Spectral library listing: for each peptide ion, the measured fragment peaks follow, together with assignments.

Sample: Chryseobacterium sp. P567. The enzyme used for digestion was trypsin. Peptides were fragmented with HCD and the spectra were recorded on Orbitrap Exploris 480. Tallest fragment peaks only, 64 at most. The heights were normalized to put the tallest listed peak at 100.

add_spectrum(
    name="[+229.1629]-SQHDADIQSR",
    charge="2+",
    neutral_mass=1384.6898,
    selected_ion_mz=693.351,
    peakList=[
    (202.078,100),
    (503.294,55,"y(4)"),
    (442.209,44,"b(6)++"),
    (1228.568,44),
    (883.409,43,"b(6)"),
    (689.359,42,"y(6)"),
    (697.346,25,"b(4)"),
    (230.170,22,"tag ion"),
    (1227.571,21),
    (175.119,17,"y(1)"),
    (941.446,17,"y(8)"),
    (684.348,14,"p-H2O++"),
    (531.322,14),
    (996.492,11,"b(7)"),
    (804.384,11,"y(7)"),
    (612.346,11),
    (445.262,10,"b(2)"),
    (1156.528,10),
    (317.203,9,"b(1)"),
    (582.321,9,"b(3)"),
    (417.264,9,"a(2)"),
    (1210.549,8),
    (289.208,7,"a(1)"),
    (562.782,7,"b(8)++"),
    (373.184,7,"y(3)-NH3"),
    (1164.627,7),
    (390.210,7,"y(3)"),
    (384.695,6,"b(5)++"),
    (176.160,5),
    (554.326,5,"a(3)"),
    (349.178,5),
    (158.092,5,"y(1)-NH3"),
    (1052.472,4,"y(9)-NH3"),
    (484.755,4),
    (1069.504,4,"y(9)"),
    (175.157,4),
    (526.743,4,"y(9)-NH3++"),
    (125.966,4),
    (242.769,4),
    (929.796,3),
    (198.227,3),
    (136.510,3),
    (132.239,3),
    (202.069,2),
    (132.150,2)
]
)
Estimated probability: 99%

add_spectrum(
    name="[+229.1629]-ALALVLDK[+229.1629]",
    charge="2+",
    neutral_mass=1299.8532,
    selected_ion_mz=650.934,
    peakList=[
    (376.276,100,"y(1)"),
    (230.170,92,"tag ion"),
    (485.329,75,"b(3)"),
    (598.413,73,"b(4)"),
    (301.207,62,"b(1)"),
    (1143.735,60),
    (697.481,59,"b(5)"),
    (414.292,55,"b(2)"),
    (604.387,50,"y(3)"),
    (925.592,43,"b(7)"),
    (703.456,42,"y(4)"),
    (887.575,42,"y(6)"),
    (1145.744,40),
    (816.539,33,"y(5)"),
    (491.303,30,"y(2)"),
    (1142.734,29),
    (1000.660,27,"y(7)"),
    (273.213,24,"a(1)"),
    (202.078,22),
    (810.564,21,"b(6)"),
    (1071.697,17),
    (386.297,14,"a(2)"),
    (943.601,8),
    (570.419,8,"a(4)"),
    (457.333,7,"a(3)"),
    (176.160,7),
    (188.160,6),
    (641.929,5,"p-H2O++"),
    (669.485,5,"a(5)"),
    (175.156,5),
    (173.150,4),
    (614.369,4),
    (1126.723,4),
    (1125.721,4),
    (298.213,3,"internal-LAL"),
    (727.454,3),
    (313.244,3),
    (186.153,3),
    (156.077,3),
    (185.128,2,"internal-LA"),
    (359.213,2),
    (229.167,2),
    (157.133,2,"internal-LA-CO"),
    (359.249,2,"y(1)-NH3"),
    (489.360,2),
    (110.071,2),
    (330.271,2),
    (586.376,2,"y(3)-H2O"),
    (136.076,2),
    (474.277,2,"y(2)-NH3"),
    (515.303,2),
    (1128.713,2),
    (397.281,2,"internal-LALV"),
    (472.297,2),
    (248.180,2),
    (812.513,2),
    (211.144,1),
    (334.178,1),
    (159.133,1),
    (1144.901,1),
    (183.149,1),
    (598.478,1),
    (1164.726,1),
    (284.196,1,"internal-ALV")
]
)
Estimated probability: 99%

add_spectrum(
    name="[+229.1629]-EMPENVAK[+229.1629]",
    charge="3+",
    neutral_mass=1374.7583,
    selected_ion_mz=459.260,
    peakList=[
    (447.313,100,"y(2)"),
    (490.253,81,"b(2)"),
    (376.276,50,"y(1)"),
    (830.390,39,"b(5)"),
    (716.348,36,"b(4)"),
    (359.213,33,"b(1)"),
    (416.234,19),
    (388.240,18),
    (202.078,16),
    (230.170,14,"tag ion"),
    (345.198,12),
    (546.381,11,"y(3)"),
    (462.259,10,"a(2)"),
    (802.396,10,"a(5)"),
    (688.353,9,"a(4)"),
    (186.124,7,"internal-NV-CO"),
    (660.424,7,"y(4)"),
    (227.103,7,"internal-PE"),
    (341.145,6,"internal-PEN"),
    (587.306,4,"b(3)"),
    (331.218,4,"a(1)"),
    (377.182,4),
    (431.282,3),
    (294.157,3),
    (446.309,3),
    (785.369,3),
    (402.255,3),
    (489.249,3),
    (199.108,3,"internal-PE-CO"),
    (323.135,2,"internal-PEN-H2O"),
    (643.396,2,"y(4)-NH3"),
    (395.194,2),
    (634.271,2),
    (141.102,2),
    (231.633,2),
    (358.678,2),
    (375.271,2),
    (143.117,2),
    (313.689,2),
    (236.625,2),
    (812.382,2,"b(5)-H2O"),
    (169.097,2),
    (556.366,2),
    (331.254,2),
    (173.149,2),
    (442.723,2),
    (358.209,2),
    (472.242,2,"b(2)-H2O"),
    (214.119,1,"internal-NV"),
    (360.245,1),
    (829.390,1),
    (359.246,1,"y(1)-NH3"),
    (465.234,1),
    (715.349,1),
    (457.296,1),
    (813.367,1,"b(5)-NH3"),
    (747.356,1)
]
)
Estimated probability: 99%